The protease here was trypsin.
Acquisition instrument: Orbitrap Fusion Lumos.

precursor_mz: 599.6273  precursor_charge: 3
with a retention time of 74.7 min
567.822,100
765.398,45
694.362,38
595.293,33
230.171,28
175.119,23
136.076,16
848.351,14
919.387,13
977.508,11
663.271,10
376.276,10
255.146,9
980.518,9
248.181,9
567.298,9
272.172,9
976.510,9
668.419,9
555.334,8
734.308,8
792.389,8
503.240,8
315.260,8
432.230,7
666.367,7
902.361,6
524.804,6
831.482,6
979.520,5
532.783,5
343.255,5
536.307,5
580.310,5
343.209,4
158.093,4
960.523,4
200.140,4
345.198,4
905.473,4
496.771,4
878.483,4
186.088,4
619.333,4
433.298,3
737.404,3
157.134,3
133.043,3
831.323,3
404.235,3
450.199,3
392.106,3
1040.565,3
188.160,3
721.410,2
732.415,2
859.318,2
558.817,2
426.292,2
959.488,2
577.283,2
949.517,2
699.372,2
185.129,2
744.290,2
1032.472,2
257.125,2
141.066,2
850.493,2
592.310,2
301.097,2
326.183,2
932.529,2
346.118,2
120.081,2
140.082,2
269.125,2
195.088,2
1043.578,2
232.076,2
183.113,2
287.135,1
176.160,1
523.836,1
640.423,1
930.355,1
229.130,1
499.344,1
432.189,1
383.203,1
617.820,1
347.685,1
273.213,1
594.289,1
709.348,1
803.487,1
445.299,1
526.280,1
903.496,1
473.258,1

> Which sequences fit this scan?
1. [TMT6plex]-DSYVAIANAC[Carbamidomethyl]C[Carbamidomethyl]APR (confidence 0.99)

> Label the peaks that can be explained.
- imm. C(cam), 133.043
- imm. Y, 136.076
- int AI-CO, 157.134
- y1-NH3, 158.093
- y1, 175.119
- int AI, 185.129
- int AN, 186.088
- tag ion, 230.171
- int AC[Carbamidomethyl], 232.076
- y2-NH3, 255.146
- int ANA, 257.125
- y2, 272.172
- y3-NH3, 326.183
- y3, 343.209
- b1, 345.198
- int NAC[Carbamidomethyl], 346.118
- int AC[Carbamidomethyl]C[Carbamidomethyl], 392.106
- a2, 404.235
- b2, 432.230
- y4, 503.240
- a3, 567.298
- b3-H2O, 577.283
- b3, 595.293
- y5, 663.271
- a4, 666.367
- b4, 694.362
- y6, 734.308
- a5, 737.404
- b5, 765.398
- y7-NH3, 831.323
- y7, 848.351
- a6, 850.493
- b6, 878.483
- y8-NH3, 902.361
- y8, 919.387
- b7, 949.517
- y9, 1032.472

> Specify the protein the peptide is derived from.
Vesicular inhibitory amino acid transporter (Slc32a1, O35633), residues 184 to 197.

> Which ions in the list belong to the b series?
b1, b2, b3, b4, b5, b6 and b7.

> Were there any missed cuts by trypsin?
None were missed.

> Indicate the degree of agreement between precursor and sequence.
The error is +2.9 ppm, given a calculated m/z of 599.6256.